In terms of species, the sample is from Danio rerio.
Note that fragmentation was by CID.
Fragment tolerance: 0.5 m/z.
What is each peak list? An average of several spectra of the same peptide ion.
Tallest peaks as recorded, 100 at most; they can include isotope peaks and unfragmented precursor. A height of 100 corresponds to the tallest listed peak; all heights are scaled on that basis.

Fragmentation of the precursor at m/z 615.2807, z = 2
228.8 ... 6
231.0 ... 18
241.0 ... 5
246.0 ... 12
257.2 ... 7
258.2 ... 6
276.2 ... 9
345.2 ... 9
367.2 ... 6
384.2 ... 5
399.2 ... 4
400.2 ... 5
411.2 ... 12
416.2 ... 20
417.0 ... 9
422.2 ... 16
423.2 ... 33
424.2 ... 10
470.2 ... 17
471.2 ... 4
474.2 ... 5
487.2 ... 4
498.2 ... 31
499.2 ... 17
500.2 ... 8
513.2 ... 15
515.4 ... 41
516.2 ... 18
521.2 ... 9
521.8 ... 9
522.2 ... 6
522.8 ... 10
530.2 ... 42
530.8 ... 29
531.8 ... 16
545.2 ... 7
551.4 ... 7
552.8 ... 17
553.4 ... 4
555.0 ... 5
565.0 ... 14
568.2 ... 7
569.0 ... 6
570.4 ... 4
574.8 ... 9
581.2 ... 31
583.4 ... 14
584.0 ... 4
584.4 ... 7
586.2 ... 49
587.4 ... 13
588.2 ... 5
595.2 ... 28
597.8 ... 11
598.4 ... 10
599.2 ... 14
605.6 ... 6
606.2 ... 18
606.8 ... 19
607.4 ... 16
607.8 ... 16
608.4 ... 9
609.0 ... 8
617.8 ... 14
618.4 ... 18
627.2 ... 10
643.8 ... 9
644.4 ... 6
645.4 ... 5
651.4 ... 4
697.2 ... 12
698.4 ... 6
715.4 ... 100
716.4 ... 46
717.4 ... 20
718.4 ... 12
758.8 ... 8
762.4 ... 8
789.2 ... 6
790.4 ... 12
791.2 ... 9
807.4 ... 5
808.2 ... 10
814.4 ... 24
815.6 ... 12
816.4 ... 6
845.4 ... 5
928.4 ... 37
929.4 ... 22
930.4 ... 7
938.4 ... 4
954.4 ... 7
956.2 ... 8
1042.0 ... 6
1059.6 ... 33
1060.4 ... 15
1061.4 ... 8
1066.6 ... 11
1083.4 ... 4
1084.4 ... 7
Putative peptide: AVMNVEYM[Oxidation]EK (prob. 99%)
Elemental formula: C52H84N12O18S2
Theoretical neutral mass: 1228.5468 Da
Share of listed intensity explained: 41%
Explained peaks: 276.2 y(2), 399.2 b(4)-NH3, 416.2 b(4), 423.2 y(3), 424.2 y(3)+i, 515.4 b(5), 530.2 y(8)(2+), 568.2 y(4)-H2O, 586.2 y(4), 606.2 precursor-H2O(2+), 644.4 b(6), 715.4 y(5), 716.4 y(5)+i, 790.4 b(7)-NH3, 807.4 b(7), 814.4 y(6), 815.6 y(6)+i, 928.4 y(7), 929.4 y(7)+i, 954.4 b(8), 1059.6 y(8), 1060.4 y(8)+i, 1083.4 b(9)